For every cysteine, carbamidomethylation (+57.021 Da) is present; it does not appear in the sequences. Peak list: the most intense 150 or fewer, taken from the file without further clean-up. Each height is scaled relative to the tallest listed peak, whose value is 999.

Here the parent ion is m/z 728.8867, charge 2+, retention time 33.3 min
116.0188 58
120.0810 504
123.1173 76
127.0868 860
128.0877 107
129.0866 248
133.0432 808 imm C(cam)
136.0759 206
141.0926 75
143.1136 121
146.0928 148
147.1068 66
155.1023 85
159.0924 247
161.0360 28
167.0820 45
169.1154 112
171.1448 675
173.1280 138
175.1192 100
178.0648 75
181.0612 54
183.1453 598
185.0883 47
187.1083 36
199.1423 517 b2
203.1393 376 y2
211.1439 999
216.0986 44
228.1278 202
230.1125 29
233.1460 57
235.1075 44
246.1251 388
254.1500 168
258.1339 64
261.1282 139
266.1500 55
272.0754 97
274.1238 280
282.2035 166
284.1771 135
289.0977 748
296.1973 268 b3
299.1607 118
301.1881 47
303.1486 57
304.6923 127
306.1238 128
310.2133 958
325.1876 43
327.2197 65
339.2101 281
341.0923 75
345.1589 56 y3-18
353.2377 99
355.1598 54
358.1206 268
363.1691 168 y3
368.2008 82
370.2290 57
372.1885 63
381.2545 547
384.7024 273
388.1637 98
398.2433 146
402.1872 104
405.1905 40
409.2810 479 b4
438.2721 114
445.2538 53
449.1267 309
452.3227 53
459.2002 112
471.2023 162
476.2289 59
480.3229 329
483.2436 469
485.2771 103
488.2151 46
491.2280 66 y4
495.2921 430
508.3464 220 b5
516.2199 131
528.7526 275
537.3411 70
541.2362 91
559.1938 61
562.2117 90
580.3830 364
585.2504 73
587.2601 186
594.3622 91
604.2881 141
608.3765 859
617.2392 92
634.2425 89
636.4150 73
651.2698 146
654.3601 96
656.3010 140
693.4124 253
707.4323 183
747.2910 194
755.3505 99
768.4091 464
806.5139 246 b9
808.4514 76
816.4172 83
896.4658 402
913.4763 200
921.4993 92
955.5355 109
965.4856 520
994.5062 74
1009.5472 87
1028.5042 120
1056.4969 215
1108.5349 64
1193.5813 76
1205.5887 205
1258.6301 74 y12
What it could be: {"VVPLVAGGICQCLA": "90%"}
Elemental formula: C63H109N17O18S2; Monoisotopic mass: 1455.7578 Da; Backbone bonds with an ion: 8 of 13; From protein: Pulmonary surfactant-associated protein B (SFTPB, P07988); Residues: 237-250; Protein's organism: Homo sapiens; Observed mass: 1455.759 Da; Termini: one end was not made by the enzyme; Order not shown by the fragments: A6-I9, L13-A14

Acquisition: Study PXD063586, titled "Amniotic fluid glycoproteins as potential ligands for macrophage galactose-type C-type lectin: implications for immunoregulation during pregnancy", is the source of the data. The biological material was derived from Homo sapiens. Experimental condition: material: amniotic fluid. Enzymatic digestion was performed using trypsin. Acquired on Orbitrap Exploris 480.